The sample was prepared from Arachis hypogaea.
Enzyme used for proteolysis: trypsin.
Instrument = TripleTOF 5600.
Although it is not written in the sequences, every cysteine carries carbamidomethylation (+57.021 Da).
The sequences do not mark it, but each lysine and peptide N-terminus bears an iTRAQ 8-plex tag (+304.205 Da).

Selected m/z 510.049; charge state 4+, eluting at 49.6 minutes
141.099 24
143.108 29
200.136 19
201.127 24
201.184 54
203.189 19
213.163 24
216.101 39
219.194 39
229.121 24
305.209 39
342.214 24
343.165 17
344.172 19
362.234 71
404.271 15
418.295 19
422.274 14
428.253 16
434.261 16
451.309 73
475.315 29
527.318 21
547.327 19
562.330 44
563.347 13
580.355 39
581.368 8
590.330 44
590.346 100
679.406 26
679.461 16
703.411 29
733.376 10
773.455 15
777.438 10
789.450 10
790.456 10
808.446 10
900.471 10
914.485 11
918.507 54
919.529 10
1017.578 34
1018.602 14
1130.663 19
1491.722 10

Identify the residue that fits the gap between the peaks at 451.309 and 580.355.
The gap comes to 129.046. The residue that fits is glutamate (E), residue mass 129.043.

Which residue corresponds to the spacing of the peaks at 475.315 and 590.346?
With a residue mass of 115.027, aspartate (D) matches the gap of 115.031.

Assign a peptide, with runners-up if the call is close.
GLDLSQVLVEVEK
Estimated confidence: firm, 99%
Could also be: none

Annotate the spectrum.
305.21: whole tag
362.23: b1
451.31: y1
475.32: b2
580.36: y2
590.35: b3
790.46: b5
918.51: b6
1017.58: b7
1130.66: b8

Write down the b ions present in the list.
b1, b2, b3, b5, b6, b7 and b8.